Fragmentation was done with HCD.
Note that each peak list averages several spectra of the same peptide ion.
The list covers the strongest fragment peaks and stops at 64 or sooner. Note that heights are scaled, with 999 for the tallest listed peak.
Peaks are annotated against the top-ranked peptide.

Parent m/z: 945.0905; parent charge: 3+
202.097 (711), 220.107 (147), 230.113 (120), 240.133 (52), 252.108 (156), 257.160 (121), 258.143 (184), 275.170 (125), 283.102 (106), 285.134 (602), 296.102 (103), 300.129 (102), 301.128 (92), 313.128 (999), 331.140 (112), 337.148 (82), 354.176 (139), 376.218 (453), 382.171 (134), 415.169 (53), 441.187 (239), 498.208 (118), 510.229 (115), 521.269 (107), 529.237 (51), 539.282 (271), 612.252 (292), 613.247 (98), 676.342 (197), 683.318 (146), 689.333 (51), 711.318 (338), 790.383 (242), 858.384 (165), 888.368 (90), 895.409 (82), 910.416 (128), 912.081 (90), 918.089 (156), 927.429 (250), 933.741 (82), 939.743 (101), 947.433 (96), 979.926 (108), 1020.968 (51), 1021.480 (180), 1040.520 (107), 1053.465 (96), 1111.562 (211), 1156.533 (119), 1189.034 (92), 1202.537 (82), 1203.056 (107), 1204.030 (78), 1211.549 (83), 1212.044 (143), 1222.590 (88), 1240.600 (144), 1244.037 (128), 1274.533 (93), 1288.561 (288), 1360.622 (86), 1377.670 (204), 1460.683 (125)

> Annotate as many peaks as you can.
[(275.17, "y(2) +QK"), (376.22, "y(3) +T"), (539.28, "y(4) +Y"), (676.34, "y(5) +H"), (790.38, "y(6) +N"), (927.43, "y(7) +H"), (1040.52, "y(8) +L"), (1111.56, "y(9) +A"), (1240.60, "y(10) +E"), (1377.67, "y(11) +H"), (689.33, "y(11)^2+"), (331.14, "b(2) +W(ox)Q"), (257.16, "y(2)-H2O"), (258.14, "y(2)-NH3"), (521.27, "y(4)-H2O"), (910.42, "y(7)-NH3"), (1222.59, "y(10)-H2O"), (1360.62, "y(11)-NH3"), (1460.68, "y(12)-CH4SO"), (313.13, "b(2)-H2O"), (441.19, "b(3)-H2O"), (498.21, "b(4)-H2O"), (612.25, "b(5)-H2O"), (613.25, "b(5)-NH3"), (711.32, "b(6)-H2O"), (858.38, "b(7)-H2O"), (888.37, "b(15)-H2O^2+"), (230.11, "internal TQ"), (252.11, "internal HN"), (300.13, "internal QGN"), (301.13, "internal HY"), (415.17, "internal NHY")]

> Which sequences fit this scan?
W(ox)QQGNVFSC(cam)SVM(ox)HEALHNHYTQK
Confidence: high, 85%
Could also be: QW(ox)QGNVFSC(cam)SVM(ox)HEALHNHYTQK (very low, 15%)

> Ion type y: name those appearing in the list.
y2, y3, y4, y5, y6, y7, y8, y9, y10 and y11.

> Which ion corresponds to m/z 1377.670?
The annotation at m/z 1377.670 is y(11), which stands for the last 11 residues (HEALHNHYTQK), charge 1+.